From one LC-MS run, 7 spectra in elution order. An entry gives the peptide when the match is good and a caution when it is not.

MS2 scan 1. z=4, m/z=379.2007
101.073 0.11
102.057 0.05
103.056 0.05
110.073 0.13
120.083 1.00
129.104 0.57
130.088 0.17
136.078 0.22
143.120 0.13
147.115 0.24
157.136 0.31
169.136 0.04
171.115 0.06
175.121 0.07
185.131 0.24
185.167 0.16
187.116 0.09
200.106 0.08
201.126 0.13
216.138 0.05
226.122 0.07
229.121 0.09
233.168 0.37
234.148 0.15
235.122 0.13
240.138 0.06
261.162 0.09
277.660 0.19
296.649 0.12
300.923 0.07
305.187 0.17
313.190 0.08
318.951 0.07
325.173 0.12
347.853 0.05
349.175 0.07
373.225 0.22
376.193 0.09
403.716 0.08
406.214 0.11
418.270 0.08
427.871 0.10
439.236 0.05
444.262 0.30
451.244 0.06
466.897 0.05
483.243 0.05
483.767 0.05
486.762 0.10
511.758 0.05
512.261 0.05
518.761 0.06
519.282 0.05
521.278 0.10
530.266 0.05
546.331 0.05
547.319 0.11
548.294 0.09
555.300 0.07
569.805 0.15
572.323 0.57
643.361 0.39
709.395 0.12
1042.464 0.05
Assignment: FIDPHN[Deamidated]KNEIASK, probability 55%; alternatively FIDPHNKN[Deamidated]EIASK, probability 40%
Positional isomers that this scan does not fully resolve.
Neutral mass: 1512.774 Da
Peak identities, taking the likeliest candidate:
E immonium 102.06
H immonium 110.07
F immonium 120.08
y1-H2O 129.10
y1-NH3 130.09
y1 147.12
y4-NH3^2+ 201.13
y2-H2O 216.14
a2 233.17
y2 234.15
b2 261.16
b5-H2O^2+ 296.65
y3 305.19
y9^3+ 347.85
b3 376.19
y4 418.27
y9^2+ 521.28
y5 547.32
y10^2+ 569.81

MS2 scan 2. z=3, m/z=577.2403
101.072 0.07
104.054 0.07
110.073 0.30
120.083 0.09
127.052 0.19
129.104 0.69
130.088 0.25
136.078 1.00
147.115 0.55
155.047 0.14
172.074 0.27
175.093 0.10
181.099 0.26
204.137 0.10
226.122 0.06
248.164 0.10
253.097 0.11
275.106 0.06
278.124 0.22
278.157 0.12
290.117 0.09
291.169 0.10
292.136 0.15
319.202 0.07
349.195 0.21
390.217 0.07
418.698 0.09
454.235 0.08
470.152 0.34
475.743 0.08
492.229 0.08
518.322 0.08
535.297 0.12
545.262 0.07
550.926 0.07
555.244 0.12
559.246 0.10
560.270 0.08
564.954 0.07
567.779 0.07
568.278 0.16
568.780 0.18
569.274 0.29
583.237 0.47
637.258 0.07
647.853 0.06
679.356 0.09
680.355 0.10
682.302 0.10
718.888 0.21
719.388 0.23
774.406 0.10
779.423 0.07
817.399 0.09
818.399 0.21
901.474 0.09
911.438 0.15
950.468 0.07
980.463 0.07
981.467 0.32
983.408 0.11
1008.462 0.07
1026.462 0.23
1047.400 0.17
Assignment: HGDC[Carbamidomethyl]IVGDC[Carbamidomethyl]M[Oxidation]NYSGK isolated at M+1, probability 99%
Calculated monoisotopic mass: 1727.6702 Da; Share of listed intensity explained: 42%; Neutral mass: 1728.699 Da (M+1 peak); Order taken from the database: H1-C4, G7-M10
Peak identities:
M immonium 104.05
H immonium 110.07
y1-H2O 129.10
y1-NH3 130.09
Y immonium 136.08
y1 147.12
y2 204.14
y3 291.17
y4 454.24
b4 470.15
a5 555.24
y5 568.28
b5 583.24
b6 682.30
y9 1047.40

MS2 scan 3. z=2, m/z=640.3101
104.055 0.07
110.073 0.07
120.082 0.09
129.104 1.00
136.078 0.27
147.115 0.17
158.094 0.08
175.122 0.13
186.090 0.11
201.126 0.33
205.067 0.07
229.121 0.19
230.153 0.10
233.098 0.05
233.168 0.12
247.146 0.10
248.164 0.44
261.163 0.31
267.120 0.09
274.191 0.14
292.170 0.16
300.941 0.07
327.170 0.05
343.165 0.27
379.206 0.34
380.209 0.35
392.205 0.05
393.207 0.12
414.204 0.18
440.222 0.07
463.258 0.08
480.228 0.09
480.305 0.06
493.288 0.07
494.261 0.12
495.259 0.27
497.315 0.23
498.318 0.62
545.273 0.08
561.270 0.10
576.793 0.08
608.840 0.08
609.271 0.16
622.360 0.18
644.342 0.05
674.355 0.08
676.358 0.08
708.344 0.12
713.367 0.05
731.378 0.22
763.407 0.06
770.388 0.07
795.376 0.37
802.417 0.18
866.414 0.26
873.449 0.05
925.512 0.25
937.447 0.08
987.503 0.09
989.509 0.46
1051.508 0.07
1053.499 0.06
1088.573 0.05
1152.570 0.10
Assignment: DLNAASVESAM[Oxidation]R, probability 99%
Calculated monoisotopic mass: 1278.5874 Da; Error: +14.2 ppm; Share of listed intensity explained: 28%; Neutral mass: 1278.606 Da; Order taken from the database: D1-L2, S9-M11
Peak identities:
M immonium 104.06
y1-NH3 158.09
y1 175.12
a2 201.13
b2 229.12
b3 343.17
b4 414.20
y4 480.23
y5-CH4SO 545.27
y5 609.27
y6-CH4SO 644.34
y6 708.34
y7-CH4SO 731.38
y7 795.38
y8-CH4SO 802.42
y8 866.41
y9-CH4SO 873.45
y9 937.45
y10-CH4SO 987.50

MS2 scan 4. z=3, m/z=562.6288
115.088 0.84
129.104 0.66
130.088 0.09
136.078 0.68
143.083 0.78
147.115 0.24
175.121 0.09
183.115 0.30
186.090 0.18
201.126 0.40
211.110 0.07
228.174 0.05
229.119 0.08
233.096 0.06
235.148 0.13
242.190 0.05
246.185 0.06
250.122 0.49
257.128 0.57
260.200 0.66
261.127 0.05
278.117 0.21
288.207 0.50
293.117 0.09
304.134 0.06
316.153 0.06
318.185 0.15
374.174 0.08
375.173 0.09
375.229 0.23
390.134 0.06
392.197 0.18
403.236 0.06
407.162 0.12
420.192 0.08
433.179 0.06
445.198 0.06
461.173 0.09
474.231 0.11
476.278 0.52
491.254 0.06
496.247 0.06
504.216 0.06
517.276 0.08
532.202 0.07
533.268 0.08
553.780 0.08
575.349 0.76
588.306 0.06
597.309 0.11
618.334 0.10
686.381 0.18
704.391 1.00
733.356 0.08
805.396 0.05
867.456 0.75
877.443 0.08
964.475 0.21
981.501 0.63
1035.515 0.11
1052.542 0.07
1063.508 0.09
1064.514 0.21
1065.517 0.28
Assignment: EVYVKPYADTNDIR isolated at M+3, probability 95%
Calculated monoisotopic mass: 1681.8312 Da; Share of listed intensity explained: 20%; Neutral mass: 1684.865 Da (M+3 peak); Order taken from the database: E1-V2, Y3-V4, P6-A8
Peak identities:
Y immonium 136.08
y1 175.12
a2 201.13
b2-H2O 211.11
b2 229.12
y2 288.21
b3-H2O 374.17
y3 403.24
b4 491.25
y4 517.28
b9^2+ 533.27
y5 618.33
y6 733.36
y9 1064.51
b9 1065.52

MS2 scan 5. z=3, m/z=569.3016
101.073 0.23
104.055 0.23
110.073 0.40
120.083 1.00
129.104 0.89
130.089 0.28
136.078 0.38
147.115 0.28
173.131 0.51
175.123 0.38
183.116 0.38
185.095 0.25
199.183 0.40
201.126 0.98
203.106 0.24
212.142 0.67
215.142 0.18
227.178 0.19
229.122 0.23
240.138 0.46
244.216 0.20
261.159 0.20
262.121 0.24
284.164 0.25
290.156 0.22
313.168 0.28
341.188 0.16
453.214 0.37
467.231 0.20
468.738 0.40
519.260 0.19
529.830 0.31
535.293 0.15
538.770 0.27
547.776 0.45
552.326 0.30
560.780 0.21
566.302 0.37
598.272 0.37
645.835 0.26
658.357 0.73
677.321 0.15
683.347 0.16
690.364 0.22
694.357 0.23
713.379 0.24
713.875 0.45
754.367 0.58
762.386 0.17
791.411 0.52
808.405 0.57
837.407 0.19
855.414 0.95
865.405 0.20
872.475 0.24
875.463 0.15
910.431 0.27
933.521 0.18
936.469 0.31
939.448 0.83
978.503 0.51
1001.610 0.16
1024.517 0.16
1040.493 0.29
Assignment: FNQPTESEKELLNR isolated at M+1, probability 35%
Neutral mass: 1704.883 Da (M+1 peak)
Peak identities:
F immonium 120.08
b2 262.12
y11^2+ 658.36
y12-H2O^2+ 713.38
y12-NH3^2+ 713.88

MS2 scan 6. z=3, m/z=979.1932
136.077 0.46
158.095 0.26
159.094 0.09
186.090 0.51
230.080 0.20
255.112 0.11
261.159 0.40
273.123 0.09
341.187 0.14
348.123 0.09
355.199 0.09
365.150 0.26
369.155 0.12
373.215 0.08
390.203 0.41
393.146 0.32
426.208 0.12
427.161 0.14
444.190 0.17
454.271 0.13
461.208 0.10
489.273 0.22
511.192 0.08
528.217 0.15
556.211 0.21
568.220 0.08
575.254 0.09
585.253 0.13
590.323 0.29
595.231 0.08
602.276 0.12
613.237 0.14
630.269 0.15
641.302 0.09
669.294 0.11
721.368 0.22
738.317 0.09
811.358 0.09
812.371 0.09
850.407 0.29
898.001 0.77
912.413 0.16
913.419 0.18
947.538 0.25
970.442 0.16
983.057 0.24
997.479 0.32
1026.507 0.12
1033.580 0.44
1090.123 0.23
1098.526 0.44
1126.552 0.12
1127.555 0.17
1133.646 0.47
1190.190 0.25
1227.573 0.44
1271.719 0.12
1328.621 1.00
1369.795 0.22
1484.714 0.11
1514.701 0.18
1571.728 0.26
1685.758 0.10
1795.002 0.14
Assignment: DGGYYLSLTAVPEAQPDKNVTIVSIQR isolated at M+1, probability 90%
Calculated monoisotopic mass: 2933.5135 Da; Share of listed intensity explained: 40%; Neutral mass: 2934.558 Da (M+1 peak); Order taken from the database: D1-G3, P12-Q15, P16-R27
Peak identities:
Y immonium 136.08
y1-NH3 158.10
b3 230.08
int(PDK) 341.19
a4 365.15
int(SLTA) 373.22
b4 393.15
int(PEAQ) 426.21
a5 528.22
b5 556.21
a6 641.30
b6 669.29
b7-H2O 738.32
y16^2+ 898.00
y17^2+ 947.54
y18^2+ 983.06
y19^2+ 1033.58
y20^2+ 1090.12
y21^2+ 1133.65
y22^2+ 1190.19
y23^2+ 1271.72
y12 1369.80
y16 1795.00

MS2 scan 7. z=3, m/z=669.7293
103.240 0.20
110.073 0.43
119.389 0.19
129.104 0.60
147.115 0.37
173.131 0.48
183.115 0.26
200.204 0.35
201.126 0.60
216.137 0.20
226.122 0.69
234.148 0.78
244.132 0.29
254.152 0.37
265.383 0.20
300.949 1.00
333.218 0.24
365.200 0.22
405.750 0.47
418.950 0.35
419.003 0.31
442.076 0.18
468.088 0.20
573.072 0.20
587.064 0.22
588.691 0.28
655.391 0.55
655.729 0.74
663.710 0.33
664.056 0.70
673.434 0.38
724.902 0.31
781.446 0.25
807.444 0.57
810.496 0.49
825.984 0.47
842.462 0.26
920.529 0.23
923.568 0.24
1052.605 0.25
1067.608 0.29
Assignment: [Carbamyl]-SLLDKELIELHNLLVSK, probability 90%
Calculated monoisotopic mass: 2006.1412 Da; Error: +12.4 ppm; Share of listed intensity explained: 49%; Neutral mass: 2006.166 Da; Order taken from the database: S1-L2, D4-E6, I8-E9
Peak identities:
H immonium 110.07
y1-H2O 129.10
y1 147.12
a2 216.14
b2-H2O 226.12
y2 234.15
b2 244.13
y3 333.22
b6^2+ 365.20
y7^2+ 405.75
y15^3+ 588.69
parent-NH3^3+ 664.06
y6 673.43
b12^2+ 724.90
b13^2+ 781.45
y7 810.50
y14^2+ 825.98
b7 842.46
y8 923.57

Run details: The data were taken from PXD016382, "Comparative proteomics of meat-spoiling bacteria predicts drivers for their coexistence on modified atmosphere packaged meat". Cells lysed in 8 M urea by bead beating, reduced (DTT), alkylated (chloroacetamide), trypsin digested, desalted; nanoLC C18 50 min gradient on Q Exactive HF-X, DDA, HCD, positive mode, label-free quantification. Proteins were digested with trypsin. Fragmentation: HCD; instrument: Q Exactive HF-X.